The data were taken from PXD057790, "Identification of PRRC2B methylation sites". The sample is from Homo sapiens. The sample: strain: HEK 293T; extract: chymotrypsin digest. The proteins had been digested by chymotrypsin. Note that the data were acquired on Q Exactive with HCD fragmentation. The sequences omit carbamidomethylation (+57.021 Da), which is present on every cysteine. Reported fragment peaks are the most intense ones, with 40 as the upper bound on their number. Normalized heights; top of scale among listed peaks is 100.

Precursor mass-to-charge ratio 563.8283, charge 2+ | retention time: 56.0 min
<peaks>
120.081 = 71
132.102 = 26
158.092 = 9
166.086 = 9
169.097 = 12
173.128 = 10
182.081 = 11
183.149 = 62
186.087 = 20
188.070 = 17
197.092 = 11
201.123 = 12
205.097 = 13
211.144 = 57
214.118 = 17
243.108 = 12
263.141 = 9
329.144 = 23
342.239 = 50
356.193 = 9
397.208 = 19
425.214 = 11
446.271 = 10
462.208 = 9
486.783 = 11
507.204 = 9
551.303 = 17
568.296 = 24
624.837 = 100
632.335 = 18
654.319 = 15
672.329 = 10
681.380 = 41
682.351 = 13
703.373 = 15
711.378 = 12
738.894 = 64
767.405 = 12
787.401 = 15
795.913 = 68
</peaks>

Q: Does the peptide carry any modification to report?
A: No modifications to list.

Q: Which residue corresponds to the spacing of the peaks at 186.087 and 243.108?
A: A difference of 57.021 is observed; it matches glycine (G), residue mass 57.021.

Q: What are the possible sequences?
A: NAGLTQSIPIL
Reliability: high

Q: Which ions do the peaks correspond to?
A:
- 132.102: y1
- 342.239: y3
- 186.087: b2
- 243.108: b3
- 356.193: b4
- 672.329: b7
- 654.319: b7-H2O
- 767.405: b8-H2O
- 158.092: a2

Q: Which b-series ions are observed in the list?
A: b2, b3, b4 and b7.